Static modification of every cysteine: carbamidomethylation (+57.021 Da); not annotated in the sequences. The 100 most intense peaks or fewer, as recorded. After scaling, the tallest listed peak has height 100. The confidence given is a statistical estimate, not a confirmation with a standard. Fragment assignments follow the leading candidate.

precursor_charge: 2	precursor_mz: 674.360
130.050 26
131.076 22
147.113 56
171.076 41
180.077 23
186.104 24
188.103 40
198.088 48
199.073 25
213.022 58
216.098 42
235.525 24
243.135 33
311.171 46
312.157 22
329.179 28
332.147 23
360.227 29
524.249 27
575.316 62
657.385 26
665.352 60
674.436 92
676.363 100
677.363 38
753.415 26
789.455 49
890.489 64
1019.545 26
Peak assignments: y1 at 147.113, a2 at 188.103, b2-H2O at 198.088, b2-NH3 at 199.073, b2 at 216.098, int LE at 243.135, b3-H2O at 311.171, b3-NH3 at 312.157, b3 at 329.179, y3 at 360.227, y5 at 575.316, p-H2O++ at 665.352, y6 at 676.363, y6 isotope at 677.363, y7 at 789.455, y8 at 890.489, y9 at 1019.545
Peptide candidates:
1) QSLETLTSQNVK [confident, 99%]
Chemical formula: C56H98N16O22 | Monoisotopic mass: 1346.7042 Da | Explained intensity: 65% | Bonds covered: 8 of 11 | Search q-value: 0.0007 | Residues the ladder does not order: Q1-S2, S8-Q9, N10-V11

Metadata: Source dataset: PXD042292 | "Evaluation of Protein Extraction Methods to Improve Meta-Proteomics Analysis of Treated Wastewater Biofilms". The study compares protein extraction methods for metaproteomics of reclaimed water biofilms. Six methods (B-PER, RIPA, PreOmics, SDS, AllPrep, Urea) were tested on a mixed culture of four bacteria, and the best four were then applied to non-chlorinated and chlorinated treated wastewater effluent biofilms. Digestion enzyme: trypsin. The mass spectrometer was Q Exactive HF.